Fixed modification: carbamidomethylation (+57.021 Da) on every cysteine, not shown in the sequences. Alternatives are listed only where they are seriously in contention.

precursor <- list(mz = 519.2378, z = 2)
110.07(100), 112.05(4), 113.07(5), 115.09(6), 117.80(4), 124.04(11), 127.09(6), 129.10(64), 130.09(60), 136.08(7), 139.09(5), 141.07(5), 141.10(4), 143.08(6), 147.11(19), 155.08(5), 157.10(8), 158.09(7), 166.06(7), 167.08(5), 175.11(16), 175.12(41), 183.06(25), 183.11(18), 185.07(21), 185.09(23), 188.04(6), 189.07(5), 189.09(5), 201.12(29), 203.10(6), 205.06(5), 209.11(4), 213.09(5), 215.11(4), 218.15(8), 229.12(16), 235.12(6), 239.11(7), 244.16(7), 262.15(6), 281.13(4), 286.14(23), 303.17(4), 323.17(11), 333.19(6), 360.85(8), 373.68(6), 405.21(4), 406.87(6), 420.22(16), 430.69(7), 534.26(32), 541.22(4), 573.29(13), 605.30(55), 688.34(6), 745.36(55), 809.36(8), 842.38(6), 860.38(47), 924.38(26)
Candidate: IDGM[Oxidation]ANSASR, probability 99%
Molecular formula: C39H68N14O17S; Intensity explained: 34%; Protein match: SFRICE_028572 (SFRICE_028572, A0A2H1VKT9)
Fragment annotation:
y(1) +R: 175.12
y(2) +S: 262.15
y(3) +A: 333.19
y(4) +S: 420.22
y(5) +N: 534.26
y(6) +A: 605.30
y(8) +GM[Oxidation]: 809.36
y(9) +D: 924.38
b(2) +ID: 229.12
b(3) +G: 286.14
y(1)-NH3: 158.09
y(8)-CH4SO: 745.36
a(2): 201.12

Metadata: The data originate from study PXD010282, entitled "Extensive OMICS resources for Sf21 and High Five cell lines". Species in the dataset: Spodoptera frugiperda and Trichoplusia ni. Conditions of this sample: strain: Sf21; material: cells; extract: tryptic peptides, high pH reversed-phase prefractionated; method: MaxQuant Andromeda peak list, HCD FTMS. Digestion: trypsin. Where isotope peaks gave a fragment's charge, it was converted to its singly charged m/z.